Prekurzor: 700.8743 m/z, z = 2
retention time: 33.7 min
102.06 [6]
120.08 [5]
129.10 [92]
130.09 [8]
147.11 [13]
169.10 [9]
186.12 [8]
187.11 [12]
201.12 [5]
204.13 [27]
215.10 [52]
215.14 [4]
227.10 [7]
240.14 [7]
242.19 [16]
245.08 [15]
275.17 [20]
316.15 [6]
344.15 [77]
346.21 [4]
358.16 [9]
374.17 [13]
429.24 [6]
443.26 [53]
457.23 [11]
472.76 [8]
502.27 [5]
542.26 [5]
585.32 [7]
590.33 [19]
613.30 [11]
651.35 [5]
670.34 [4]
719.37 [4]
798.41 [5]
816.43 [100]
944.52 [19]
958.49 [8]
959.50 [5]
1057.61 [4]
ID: VDELKPEFPAAGK
Estimated confidence: 99%
Lower-ranked matches: none
Molecular formula: C64H101N15O20 | Calculated monoisotopic mass: 1399.7347 Da | Matched intensity: 96% | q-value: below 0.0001 | Protein: Uncharacterized protein (FUG_LOCUS179154, A0A2H3H159) | Protein positions: 267-279 | Species: Gibberella zeae | Measured neutral mass: 1399.734 Da | Residues the ladder does not order: none
Peak annotations:
mz,ion
147.11,y1 +K
204.13,y2 +G
275.17,y3 +A
346.21,y4 +A
443.26,y5 +P
590.33,y6 +F
719.37,y7 +E
816.43,y8 +P
944.52,y9 +K
472.76,y9++
1057.61,y10 +L
651.35,y12++ +DE
215.10,b2 +VD
344.15,b3 +E
457.23,b4 +L
958.49,b8
129.10,y1-H2O
130.09,y1-NH3
186.12,y2-H2O
798.41,y8-H2O
187.11,a2
316.15,a3
429.24,a4
169.10,int. PA
227.10,int. PE
240.14,int. PAA
242.19,int. LK
245.08,int. DE
358.16,int. DEL
374.17,int. PEF
502.27,int. KPEF
542.26,int. PEFPA
613.30,int. PEFPAA
102.06,imm(E)
120.08,imm(F)

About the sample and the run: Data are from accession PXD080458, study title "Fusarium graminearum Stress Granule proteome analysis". The sample is from Fusarium graminearum. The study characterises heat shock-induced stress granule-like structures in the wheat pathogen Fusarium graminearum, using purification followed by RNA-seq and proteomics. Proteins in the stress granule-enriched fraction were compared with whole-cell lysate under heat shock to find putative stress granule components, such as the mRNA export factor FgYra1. Experimental condition: extract: stress granule-enriched fraction. Digested with trypsin. Measured on Q Exactive.